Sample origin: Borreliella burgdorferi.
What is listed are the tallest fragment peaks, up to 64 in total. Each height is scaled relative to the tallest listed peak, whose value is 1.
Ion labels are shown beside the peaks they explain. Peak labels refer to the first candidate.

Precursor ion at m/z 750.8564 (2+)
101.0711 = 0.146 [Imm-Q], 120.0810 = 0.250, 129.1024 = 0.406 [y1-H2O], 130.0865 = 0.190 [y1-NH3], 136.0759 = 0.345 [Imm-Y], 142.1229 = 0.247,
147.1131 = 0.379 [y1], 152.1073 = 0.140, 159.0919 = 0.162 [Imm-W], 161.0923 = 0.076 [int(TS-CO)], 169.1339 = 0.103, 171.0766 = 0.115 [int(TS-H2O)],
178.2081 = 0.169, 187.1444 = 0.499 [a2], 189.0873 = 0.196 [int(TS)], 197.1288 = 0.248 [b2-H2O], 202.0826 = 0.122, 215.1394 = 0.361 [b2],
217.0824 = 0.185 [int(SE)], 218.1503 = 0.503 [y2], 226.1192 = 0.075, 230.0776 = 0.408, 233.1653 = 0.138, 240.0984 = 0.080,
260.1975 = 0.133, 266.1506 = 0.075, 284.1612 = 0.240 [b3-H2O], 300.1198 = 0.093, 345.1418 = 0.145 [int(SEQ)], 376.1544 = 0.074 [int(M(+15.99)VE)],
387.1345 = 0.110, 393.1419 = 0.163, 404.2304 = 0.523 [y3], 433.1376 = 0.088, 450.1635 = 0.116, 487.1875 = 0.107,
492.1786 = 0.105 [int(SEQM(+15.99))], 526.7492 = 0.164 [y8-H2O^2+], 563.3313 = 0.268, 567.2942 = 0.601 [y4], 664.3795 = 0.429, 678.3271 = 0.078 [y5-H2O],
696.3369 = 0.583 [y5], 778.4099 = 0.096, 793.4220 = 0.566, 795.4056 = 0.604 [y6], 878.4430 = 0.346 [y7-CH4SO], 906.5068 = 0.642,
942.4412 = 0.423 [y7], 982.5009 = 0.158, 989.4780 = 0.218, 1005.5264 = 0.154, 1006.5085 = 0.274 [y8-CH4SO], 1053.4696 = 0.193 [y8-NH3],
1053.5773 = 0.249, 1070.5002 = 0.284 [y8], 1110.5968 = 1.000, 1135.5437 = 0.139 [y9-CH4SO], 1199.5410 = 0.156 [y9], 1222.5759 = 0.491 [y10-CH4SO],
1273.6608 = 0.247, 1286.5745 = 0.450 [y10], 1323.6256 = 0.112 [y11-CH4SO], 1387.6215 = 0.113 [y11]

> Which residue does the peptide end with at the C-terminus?
K, that is, lysine.

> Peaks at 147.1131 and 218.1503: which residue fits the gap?
The match is alanine (A): gap 71.0372, residue mass 71.0371.

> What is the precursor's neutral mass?
A neutral mass of 1499.698 Da follows from (m/z − 1.00728) × 2.

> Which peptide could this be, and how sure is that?
LTSEQM(+15.99)VEYWAK
Est. probability: 99%
Not ruled out: none

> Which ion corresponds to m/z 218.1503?
Peak m/z 218.1503 -> y2: the last 2 residues (AK), charge 1+.

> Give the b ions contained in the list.
b2.